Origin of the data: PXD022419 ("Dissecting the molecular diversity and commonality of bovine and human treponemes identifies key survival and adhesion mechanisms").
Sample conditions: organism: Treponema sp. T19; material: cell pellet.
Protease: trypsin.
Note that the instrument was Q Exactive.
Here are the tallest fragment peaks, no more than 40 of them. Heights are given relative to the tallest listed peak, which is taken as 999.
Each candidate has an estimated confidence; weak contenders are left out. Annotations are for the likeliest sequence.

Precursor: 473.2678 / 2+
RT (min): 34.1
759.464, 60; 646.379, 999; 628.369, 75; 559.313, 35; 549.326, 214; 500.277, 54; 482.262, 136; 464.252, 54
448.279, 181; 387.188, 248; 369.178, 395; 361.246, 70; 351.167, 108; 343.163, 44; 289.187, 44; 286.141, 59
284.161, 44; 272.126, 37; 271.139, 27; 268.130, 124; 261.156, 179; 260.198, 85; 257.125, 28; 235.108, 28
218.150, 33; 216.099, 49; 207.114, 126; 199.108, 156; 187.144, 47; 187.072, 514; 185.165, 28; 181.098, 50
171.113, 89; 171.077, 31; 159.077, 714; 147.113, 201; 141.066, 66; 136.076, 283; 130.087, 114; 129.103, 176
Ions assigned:
* 147.113 = y_1 +K
* 260.198 = y_2 +I
* 361.246 = y_3 +T
* 448.279 = y_4 +S
* 549.326 = y_5 +T
* 646.379 = y_6 +P
* 759.464 = y_7 +L
* 187.072 = b_2 +DA
* 129.103 = y_1-H2O
* 130.087 = y_1-NH3
* 628.369 = y_6-H2O
* 159.077 = a_2
* 171.113 = internal-PT-CO
* 181.098 = internal-PT-H2O
* 199.108 = internal-PT
* 268.130 = internal-PTS-H2O
* 286.141 = internal-PTS
* 387.188 = internal-PTST
* 500.277 = internal-PTSTI
Rank 1: DALPTSTIK - likely; or DAIPTSTIK - long shot
These differ only by I and L, which have the same mass.